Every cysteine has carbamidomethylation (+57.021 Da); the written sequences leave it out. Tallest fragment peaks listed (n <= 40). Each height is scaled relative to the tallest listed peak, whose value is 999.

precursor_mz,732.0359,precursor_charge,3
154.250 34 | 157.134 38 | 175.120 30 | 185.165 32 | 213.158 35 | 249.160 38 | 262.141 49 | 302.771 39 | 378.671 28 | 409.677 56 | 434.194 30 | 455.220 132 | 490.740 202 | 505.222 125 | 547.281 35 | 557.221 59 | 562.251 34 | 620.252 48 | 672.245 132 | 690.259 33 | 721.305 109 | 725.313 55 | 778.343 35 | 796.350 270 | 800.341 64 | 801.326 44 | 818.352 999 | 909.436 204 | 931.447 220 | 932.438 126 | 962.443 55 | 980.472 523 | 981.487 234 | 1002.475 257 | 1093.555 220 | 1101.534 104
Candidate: PYATEYALALVALPTDNEDK
Reliability: high, 99%
Also possible: none
Bond coverage: 12 of 19; Species: Drosophila melanogaster; Observed mass: 2193.086 Da; Order taken from the database: P1-E5, A12-L13, N17-E18, D19-K20
Annotation:
262.141 y2
505.222 y4
620.252 y5
721.305 y6
818.352 y7
409.677 y7++
1002.475 y9
1101.534 y10
562.251 b5
725.313 b6
796.350 b7
909.436 b8
980.472 b9
1093.555 b10
800.341 y7-H2O
801.326 y7-NH3
778.343 b7-H2O
185.165 LV-CO internal
213.158 LV internal
557.221 PTDNE internal
672.245 PTDNED internal

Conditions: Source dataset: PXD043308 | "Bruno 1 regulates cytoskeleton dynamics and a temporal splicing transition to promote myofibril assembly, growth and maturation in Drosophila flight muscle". Taxon: Drosophila melanogaster. Recorded for this sample: material: flight muscle. Proteolysis: trypsin. These are HCD spectra acquired on Q Exactive HF.